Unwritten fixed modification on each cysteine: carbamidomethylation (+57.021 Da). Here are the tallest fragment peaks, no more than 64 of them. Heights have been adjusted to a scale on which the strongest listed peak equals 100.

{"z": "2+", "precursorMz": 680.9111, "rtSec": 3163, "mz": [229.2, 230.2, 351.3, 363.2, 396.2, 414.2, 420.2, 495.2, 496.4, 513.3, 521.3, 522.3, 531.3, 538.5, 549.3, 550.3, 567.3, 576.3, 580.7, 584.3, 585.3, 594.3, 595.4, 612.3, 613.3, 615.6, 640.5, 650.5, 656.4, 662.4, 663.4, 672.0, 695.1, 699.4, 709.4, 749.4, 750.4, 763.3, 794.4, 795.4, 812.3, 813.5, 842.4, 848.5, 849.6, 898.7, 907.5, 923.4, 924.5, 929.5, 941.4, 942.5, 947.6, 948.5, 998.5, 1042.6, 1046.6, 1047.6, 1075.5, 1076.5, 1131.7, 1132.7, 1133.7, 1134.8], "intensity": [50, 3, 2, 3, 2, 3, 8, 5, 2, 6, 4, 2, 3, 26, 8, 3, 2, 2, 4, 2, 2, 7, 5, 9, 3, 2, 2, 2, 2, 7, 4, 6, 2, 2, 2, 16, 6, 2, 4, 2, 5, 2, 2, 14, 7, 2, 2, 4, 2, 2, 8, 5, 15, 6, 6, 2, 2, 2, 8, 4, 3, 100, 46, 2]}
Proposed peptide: LGGSVVVSLEGK[Label:13C(6)]PL - 0.99
Mods: a heavy SILAC label on K12
Formula: C55[13C]6H107N15O19
Share of listed intensity explained: 78%
Bonds covered: 9 of 13
Protein match: Cofilin-2 (Cfl2, P45591)
Species: Mus musculus
Residues whose order the peaks leave open: L1-G3, S4-V5, P13-L14
Matched peaks: 229.2 (y2) | 363.2 (y3) | 396.2 (b5-H2O) | 414.2 (b5) | 420.2 (y4) | 495.2 (b6-H2O) | 513.3 (b6) | 531.3 (y5-H2O) | 549.3 (y5) | 550.3 (y5 13C) | 594.3 (b7-H2O) | 612.3 (b7) | 613.3 (b7 13C) | 662.4 (y6) | 672.0 (p-H2O²⁺) | 699.4 (b8) | 749.4 (y7) | 750.4 (y7 13C) | 794.4 (b9-H2O) | 795.4 (b9-H2O 13C) | 812.3 (b9) | 848.5 (y8) | 849.6 (y8 13C) | 923.4 (b10-H2O) | 924.5 (b10-H2O 13C) | 941.4 (b10) | 942.5 (b10 13C) | 947.6 (y9) | 948.5 (y9 13C) | 998.5 (b11) | 1132.7 (b12) | 1133.7 (y11) | 1134.8 (y11 13C)

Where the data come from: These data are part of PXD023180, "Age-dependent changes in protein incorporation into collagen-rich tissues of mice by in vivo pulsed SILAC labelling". The sample comes from Mus musculus. Protein digestion was performed with trypsin. The spectra were recorded with CID fragmentation. MS2 resolution: low (0.5 m/z tolerance).